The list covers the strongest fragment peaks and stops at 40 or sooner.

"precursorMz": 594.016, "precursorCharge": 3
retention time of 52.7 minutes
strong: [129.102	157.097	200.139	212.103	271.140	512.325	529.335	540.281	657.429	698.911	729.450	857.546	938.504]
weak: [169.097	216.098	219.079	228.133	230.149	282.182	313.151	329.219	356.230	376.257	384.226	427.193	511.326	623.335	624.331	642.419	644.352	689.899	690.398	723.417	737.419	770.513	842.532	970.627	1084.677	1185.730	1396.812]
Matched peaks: y3 at 376.257, y6 at 657.429, y6 2+ at 329.219, y7 at 770.513, y8 at 857.546, y9 at 970.627, y10 at 1084.677, y11 at 1185.730, y13 at 1396.812, y13 2+ at 698.911, b2 at 157.097, b3 at 271.140, b4 at 384.226, y13-H2O 2+ at 689.899, y13-NH3 2+ at 690.398, a2 at 129.102, a4 at 356.230, internal PA at 169.097, internal NL-CO at 200.139, internal PN at 212.103, internal NT at 216.098, internal NL at 228.133, internal TK at 230.149, internal LPA at 282.182, internal PNT at 313.151, internal PNTN at 427.193, internal PALTK at 511.326, internal PNTNI at 540.281
Candidate: GVNLPNTNISLPALTKK
Confidence: firm, 99%
Not ruled out: none found
PTMs: none | Molecular formula: C79H138N22O24 | Calculated mass: 1779.0254 Da | Bonds covered: 10 of 16 | Observed mass: 1779.026 Da | Residues whose order the peaks leave open: G1-V2, P5-N6, P12-L14, T15-K17

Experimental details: The sample originates from Maribacter sp. MAR_2009_72. Proteolytic enzyme: trypsin. The fragmentation method was HCD, and the measurements were made on Q Exactive HF.